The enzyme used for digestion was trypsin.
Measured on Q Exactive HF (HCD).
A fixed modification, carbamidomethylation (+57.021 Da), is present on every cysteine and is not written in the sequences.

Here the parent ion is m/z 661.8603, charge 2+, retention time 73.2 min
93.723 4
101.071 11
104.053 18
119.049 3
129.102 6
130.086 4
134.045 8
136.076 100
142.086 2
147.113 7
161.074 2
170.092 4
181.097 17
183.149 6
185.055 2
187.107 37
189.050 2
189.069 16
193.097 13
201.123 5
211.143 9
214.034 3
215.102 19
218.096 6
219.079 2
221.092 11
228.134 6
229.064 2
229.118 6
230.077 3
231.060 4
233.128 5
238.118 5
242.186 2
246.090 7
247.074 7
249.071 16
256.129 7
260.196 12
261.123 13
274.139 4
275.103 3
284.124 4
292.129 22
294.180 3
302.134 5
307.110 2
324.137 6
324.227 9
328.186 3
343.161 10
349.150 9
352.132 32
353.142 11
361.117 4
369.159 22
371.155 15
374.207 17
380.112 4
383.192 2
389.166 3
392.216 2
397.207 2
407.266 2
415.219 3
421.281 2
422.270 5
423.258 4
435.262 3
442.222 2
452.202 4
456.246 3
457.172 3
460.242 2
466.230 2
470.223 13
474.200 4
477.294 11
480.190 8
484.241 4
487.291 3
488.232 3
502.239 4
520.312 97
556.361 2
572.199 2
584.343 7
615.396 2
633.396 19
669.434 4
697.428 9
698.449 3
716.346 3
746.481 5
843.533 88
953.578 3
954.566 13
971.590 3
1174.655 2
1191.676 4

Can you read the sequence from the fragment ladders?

Neutral precursor mass: 1321.706 Da, from m/z 661.8603 at charge 2+.

y series, C-terminal end first, starting from the mass of water plus a proton (19.018):
y1 147.113: +128.095 = K
y2 260.196: +113.083 = L/I
y3 423.258: +163.062 = Y
y4 520.312: +97.054 = P
y5 633.396: +113.084 = L/I
y6 746.481: +113.085 = L/I
y7 843.533: +97.052 = P
y8 971.590: +128.057 = Q
y10 1191.676: +220.086 = perhaps G + Y (order unknown)
From the last y ion up to MH+: 131.04 = M

The b ions, taken from the N-terminus, build up from a proton (1.007):
b2 189.069: +188.062 = perhaps G + M, or S + T (order unknown)
b3 352.132: +163.063 = Y
b4 480.190: +128.058 = Q

b 189.069 plus y 1191.676 differs from the neutral mass plus two protons by 57.02 = G

Peptide: MGYQPILPYLK | calculated mass: 1321.710 Da. These steps cannot tell L from I.

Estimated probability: 99%
Labelled peaks: 101.07: imm(Q), 104.05: imm(M), 129.10: y1-H2O, 130.09: y1-NH3, 136.08: imm(Y), 147.11: y1, 161.07: a2, 183.15: internal-PI-CO, 189.07: b2, 193.10: internal-GY-CO, 211.14: internal-PI, 221.09: internal-GY, 233.13: internal-PY-CO, 242.19: y2-H2O, 260.20: y2, 261.12: internal-PY, 292.13: internal-YQ, 324.14: a3, 324.23: internal-PIL, 349.15: internal-GYQ, 352.13: b3, 374.21: internal-LPY, 421.28: internal-PILP, 422.27: y7 2+, 423.26: y3, 480.19: b4, 487.29: internal-ILPY, 520.31: y4, 584.34: internal-PILPY, 633.40: y5, 697.43: internal-PILPYL, 746.48: y6, 843.53: y7, 954.57: y8-NH3, 971.59: y8, 1174.66: y10-NH3, 1191.68: y10
Probable second peptide in the scan: DVSSVLDLNMDD (2+), giving 134.05: y1, 215.10: b2, 249.07: y2, 302.13: b3, 380.11: y3, 389.17: b4, 488.23: b5, 716.35: b7